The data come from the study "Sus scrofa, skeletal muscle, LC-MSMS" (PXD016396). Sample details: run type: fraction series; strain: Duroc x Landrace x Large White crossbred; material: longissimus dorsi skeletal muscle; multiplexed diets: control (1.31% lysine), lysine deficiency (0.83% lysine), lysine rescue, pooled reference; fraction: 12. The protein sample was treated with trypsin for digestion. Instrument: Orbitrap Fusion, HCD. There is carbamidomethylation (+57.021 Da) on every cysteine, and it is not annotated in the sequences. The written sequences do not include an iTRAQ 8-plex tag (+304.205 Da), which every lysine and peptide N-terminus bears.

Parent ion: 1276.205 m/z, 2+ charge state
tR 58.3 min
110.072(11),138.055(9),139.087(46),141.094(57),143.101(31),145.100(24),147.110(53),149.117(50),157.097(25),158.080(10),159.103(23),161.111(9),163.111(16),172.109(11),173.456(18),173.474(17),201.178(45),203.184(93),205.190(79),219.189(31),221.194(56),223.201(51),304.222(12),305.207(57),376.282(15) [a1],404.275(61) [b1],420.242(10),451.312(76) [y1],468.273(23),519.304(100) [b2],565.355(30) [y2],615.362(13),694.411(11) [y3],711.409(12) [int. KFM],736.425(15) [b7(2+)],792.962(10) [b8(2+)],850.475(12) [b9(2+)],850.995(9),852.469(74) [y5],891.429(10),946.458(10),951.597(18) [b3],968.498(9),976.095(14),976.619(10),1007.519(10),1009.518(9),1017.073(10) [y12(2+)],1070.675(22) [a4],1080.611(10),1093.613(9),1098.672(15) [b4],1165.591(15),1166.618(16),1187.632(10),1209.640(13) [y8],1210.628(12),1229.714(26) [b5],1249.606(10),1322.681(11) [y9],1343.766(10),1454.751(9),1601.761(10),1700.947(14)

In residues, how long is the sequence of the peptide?
It contains 14 residues.

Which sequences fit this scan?
VDKFMIELDGTENK [0.99]